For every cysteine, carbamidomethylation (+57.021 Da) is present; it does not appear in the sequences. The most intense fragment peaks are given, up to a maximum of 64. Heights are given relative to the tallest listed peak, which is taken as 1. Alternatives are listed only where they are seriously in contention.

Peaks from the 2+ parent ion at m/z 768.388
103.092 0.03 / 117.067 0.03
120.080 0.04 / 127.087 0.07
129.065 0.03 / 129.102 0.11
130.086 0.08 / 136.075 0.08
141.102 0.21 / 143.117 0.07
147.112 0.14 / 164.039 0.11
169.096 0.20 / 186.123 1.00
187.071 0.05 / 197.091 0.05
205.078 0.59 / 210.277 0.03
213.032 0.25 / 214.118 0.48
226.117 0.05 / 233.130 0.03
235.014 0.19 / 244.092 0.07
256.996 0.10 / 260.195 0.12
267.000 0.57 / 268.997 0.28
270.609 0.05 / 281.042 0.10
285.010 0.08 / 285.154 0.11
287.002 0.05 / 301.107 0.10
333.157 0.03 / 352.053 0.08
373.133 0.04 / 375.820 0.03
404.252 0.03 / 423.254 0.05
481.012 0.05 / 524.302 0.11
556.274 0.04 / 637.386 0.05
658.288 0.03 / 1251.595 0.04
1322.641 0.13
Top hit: NVAGGEENQLTYLK (confident)
Modified residues: none | Theoretical neutral mass: 1534.7627 Da | Matched intensity: 42% | Bond coverage: 7 of 13 | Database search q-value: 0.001 | Observed mass: 1534.761 Da | Order not shown by the fragments: N1-V2, G4-Q9
Ion assignments:
147.112 → y(1)
260.195 → y(2)
423.254 → y(3)
524.302 → y(4)
637.386 → y(5)
1251.595 → y(11)
1322.641 → y(12)
214.118 → b(2)
285.154 → b(3)
129.102 → y(1)-H2O
130.086 → y(1)-NH3
197.091 → b(2)-NH3
186.123 → a(2)
244.092 → internal-GGE
373.133 → internal-EEN
136.075 → Imm-Y

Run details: The proteins had been digested by trypsin. The spectra were recorded on Q Exactive. Processing: isotope clusters collapsed and converted to charge 1; other peaks left as measured.